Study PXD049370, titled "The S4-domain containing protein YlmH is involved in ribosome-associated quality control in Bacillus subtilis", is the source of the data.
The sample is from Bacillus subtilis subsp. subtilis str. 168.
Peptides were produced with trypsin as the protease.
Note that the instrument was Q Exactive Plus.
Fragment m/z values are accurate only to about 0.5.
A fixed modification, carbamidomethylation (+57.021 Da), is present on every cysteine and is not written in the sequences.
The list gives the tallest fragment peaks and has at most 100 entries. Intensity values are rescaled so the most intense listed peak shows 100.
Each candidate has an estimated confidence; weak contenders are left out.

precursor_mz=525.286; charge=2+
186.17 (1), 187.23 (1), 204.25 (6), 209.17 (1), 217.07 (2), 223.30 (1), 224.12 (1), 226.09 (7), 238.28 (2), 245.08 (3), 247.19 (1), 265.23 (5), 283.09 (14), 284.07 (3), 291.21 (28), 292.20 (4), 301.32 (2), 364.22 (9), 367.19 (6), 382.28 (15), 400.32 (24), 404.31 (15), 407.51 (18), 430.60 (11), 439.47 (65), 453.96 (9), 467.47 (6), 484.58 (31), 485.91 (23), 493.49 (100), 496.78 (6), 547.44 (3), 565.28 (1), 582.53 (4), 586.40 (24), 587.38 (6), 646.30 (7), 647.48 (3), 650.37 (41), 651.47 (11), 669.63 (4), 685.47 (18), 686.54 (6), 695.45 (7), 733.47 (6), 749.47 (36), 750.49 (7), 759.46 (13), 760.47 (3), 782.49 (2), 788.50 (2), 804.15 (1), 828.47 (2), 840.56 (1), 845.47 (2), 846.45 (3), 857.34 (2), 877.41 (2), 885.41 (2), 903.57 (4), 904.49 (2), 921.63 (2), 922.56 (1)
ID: GDKVM(+15.99)VISGK
Probability: 99%
Mods: oxidation on M5
Monoisotopic mass: 1048.5587 Da
Share of listed intensity explained: 48%
Source protein: Large ribosomal subunit protein uL24 (rplX, P0CI78)
Residues: 6-15
Annotation: 204.25 = y2, 283.09 = b3-H2O, 291.21 = y3, 301.32 = b3, 382.28 = b4-H2O, 400.32 = b4, 404.31 = y4, 439.47 = y8(2+), 496.78 = y9(2+), 547.44 = b5, 646.30 = b6, 647.48 = b6+i, 650.37 = y6, 651.47 = y6+i, 749.47 = y7, 750.49 = y7+i, 759.46 = b7, 760.47 = b7+i, 846.45 = b8, 885.41 = b9-H2O, 903.57 = b9, 904.49 = b9+i